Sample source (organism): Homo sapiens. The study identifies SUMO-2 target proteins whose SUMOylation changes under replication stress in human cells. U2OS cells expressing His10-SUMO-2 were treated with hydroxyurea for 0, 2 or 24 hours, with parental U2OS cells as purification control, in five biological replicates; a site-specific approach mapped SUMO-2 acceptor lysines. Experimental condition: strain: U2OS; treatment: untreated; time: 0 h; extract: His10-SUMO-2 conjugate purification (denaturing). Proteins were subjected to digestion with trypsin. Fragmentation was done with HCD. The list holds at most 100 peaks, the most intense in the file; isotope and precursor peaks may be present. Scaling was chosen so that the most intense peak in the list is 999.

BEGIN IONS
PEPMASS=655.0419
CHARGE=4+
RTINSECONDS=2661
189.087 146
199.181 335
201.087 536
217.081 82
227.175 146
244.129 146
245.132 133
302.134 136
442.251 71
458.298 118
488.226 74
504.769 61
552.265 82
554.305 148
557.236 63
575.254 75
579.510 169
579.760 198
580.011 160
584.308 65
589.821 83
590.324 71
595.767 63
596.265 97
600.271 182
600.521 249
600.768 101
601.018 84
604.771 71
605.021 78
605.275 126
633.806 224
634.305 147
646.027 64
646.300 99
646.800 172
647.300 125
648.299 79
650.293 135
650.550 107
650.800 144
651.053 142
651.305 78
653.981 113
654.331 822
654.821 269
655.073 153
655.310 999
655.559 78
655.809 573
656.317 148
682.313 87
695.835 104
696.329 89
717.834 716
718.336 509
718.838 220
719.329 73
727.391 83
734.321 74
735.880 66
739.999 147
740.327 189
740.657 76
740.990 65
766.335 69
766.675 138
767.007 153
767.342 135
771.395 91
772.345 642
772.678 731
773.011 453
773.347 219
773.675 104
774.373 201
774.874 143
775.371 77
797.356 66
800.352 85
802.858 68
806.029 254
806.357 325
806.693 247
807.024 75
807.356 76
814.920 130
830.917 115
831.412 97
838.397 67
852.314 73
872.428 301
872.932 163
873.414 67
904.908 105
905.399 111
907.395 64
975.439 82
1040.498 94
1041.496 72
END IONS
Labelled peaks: 838.397 (y7), 975.439 (y8), 488.226 (y8^2+), 552.265 (y9^2+), 595.767 (y10^2+), 695.835 (y12^2+), 904.908 (y16^2+), 739.999 (y20^3+), 772.345 (y21^3+), 579.510 (y21^4+), 806.029 (y22^3+), 604.771 (y22^4+), 201.087 (b2), 302.134 (b3), 244.129 (y2-18), 650.293 (prec-18^4+), 579.760 (y21^4+ 13C), 580.011 (y21^4+ 13C2), 596.265 (y10^2+ 13C), 605.021 (y22^4+ 13C), 605.275 (y22^4+ 13C2), 650.550 (prec-18^4+ 13C), 650.800 (prec-18^4+ 13C2), 651.053 (prec-18^4+ 13C3), 740.327 (y20^3+ 13C), 740.657 (y20^3+ 13C2), 740.990 (y20^3+ 13C3), 772.678 (y21^3+ 13C), 773.011 (y21^3+ 13C2), 773.347 (y21^3+ 13C3), 806.357 (y22^3+ 13C), 806.693 (y22^3+ 13C2), 807.024 (y22^3+ 13C3)
Proposed peptide: AETPSANHSESDSLSQHNDFLSDK isolated at M+1, probability 0.85
PTMs: none
Formula: C107H162N32O45
Calculated mass: 2615.1372 Da
Share of listed intensity explained: 36%
Organism: Homo sapiens
Observed mass: 2616.138 Da (M+1 peak)